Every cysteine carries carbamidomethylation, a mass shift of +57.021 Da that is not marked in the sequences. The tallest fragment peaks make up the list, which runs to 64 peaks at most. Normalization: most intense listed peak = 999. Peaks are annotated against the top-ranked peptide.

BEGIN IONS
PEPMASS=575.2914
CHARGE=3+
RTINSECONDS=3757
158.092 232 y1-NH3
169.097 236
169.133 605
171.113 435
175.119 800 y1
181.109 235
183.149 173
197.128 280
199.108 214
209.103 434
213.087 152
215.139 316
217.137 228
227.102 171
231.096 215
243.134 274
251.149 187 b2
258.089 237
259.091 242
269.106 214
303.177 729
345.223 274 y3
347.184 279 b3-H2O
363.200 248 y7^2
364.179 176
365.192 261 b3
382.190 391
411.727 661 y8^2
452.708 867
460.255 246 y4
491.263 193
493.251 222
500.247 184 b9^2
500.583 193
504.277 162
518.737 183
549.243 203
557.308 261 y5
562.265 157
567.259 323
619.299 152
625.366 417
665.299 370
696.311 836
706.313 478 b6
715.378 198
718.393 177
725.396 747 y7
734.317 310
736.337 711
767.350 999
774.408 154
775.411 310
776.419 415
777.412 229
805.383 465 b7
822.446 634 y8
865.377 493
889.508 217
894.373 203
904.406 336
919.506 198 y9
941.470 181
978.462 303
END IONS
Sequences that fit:
* HLNPEDVPPPAPDVAR (good)
Modifications: none
Chemical formula: C76H118N22O24
Calculated mass: 1722.8689 Da
Precursor error: -9.6 ppm
Explained intensity: 28%
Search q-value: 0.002
Precursor neutral mass: 1722.852 Da
Order not shown by the fragments: H1-L2, P4-D6, P10-A11, V14-A15

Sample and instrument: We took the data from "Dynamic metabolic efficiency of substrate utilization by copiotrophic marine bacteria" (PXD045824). Species listed for the study: Alteromonas macleodii and Ruegeria pomeroyi DSS-3. Sample details: strain: DSS-3; material: cells; medium: acetate. Proteolysis: trypsin. The mass spectrometer used for acquisition was Orbitrap Fusion.